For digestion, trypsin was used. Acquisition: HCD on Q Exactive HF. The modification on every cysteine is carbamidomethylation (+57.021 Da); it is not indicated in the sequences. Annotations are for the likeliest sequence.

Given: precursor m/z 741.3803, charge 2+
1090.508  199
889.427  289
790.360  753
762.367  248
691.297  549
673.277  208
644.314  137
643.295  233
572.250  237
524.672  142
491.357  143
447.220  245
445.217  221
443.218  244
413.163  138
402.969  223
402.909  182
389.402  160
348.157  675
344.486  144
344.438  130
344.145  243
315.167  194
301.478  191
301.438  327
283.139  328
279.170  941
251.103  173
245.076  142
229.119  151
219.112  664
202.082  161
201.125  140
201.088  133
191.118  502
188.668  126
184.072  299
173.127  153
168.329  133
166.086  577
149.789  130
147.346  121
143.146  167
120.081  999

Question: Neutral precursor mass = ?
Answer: First m/z − 1.00728, then × 2: 1480.746 Da.

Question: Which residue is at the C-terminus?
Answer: F, that is, phenylalanine.

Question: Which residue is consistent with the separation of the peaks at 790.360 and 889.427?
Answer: Measured gap 99.067 versus residue mass 99.068: a match to valine (V).

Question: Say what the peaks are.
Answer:
| m/z | ion |
|---|---|
| 166.086 | y1 |
| 279.170 | y2 |
| 219.112 | b2 |
| 348.157 | b3 |
| 447.220 | b4 |
| 691.297 | b6 |
| 790.360 | b7 |
| 889.427 | b8 |
| 1090.508 | b10 |
| 673.277 | b6-H2O |
| 191.118 | a2 |
| 762.367 | a7 |
| 173.127 | int SI-CO |
| 184.072 | int NS-H2O |
| 201.088 | int AE |
| 201.125 | int SI |
| 202.082 | int NS |
| 229.119 | int EV |
| 245.076 | int ED |
| 315.167 | int NSI |
| 344.145 | int VED |
| 120.081 | immonium F |

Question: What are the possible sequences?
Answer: FAEVEDVVNSILF - high

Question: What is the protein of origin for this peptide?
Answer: Carbonyl reductase [NADPH] 2 (CBR2, Q29529), residues 209 to 221; it is shared, with other genes numbering 3.